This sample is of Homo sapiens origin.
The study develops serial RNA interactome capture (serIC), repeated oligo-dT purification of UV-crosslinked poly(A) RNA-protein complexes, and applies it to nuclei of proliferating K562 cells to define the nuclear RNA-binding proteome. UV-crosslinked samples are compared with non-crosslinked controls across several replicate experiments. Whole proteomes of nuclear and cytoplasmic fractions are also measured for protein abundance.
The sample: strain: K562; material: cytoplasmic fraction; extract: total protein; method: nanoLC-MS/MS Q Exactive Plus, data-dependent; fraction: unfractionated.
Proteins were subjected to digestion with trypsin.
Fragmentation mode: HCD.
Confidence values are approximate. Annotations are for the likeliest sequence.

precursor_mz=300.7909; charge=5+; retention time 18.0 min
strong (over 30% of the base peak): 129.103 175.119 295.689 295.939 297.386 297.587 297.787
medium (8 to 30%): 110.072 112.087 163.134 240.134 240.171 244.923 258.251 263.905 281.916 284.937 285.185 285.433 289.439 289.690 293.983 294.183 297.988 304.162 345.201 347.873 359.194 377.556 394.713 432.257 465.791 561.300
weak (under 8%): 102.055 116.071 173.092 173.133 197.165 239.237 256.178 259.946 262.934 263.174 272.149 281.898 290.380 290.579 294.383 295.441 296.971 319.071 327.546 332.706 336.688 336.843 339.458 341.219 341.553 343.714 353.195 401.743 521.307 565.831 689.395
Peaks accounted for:
- y1, 175.119
- y2, 304.162
- y3, 432.257
- y4, 561.300
- y5, 689.395
- y5++, 345.201
- y6++, 401.743
- y7++, 465.791
- y9++, 565.831
- y9+++, 377.556
- b2++, 129.103
- y4-H2O++, 272.149
- y5-NH3++, 336.688
- y8-H2O++, 521.307
- b2-NH3, 240.171
- b6-NH3++, 341.219
- parent-NH3^5, 297.386
- Imm-E, 102.055
- Imm-R-NH3, 112.087
- parent-NH3^5 iso1, 297.587
- parent-NH3^5 iso2, 297.787
- parent-NH3^5 iso3, 297.988
Top candidate: KKIAEKIKEKER (confident, 99%)
Chemical formula: C66H122N20O19; Error: -0.9 ppm; Species: Homo sapiens; Precursor neutral mass: 1498.918 Da; Order not fixed by the main ion series: A4-E5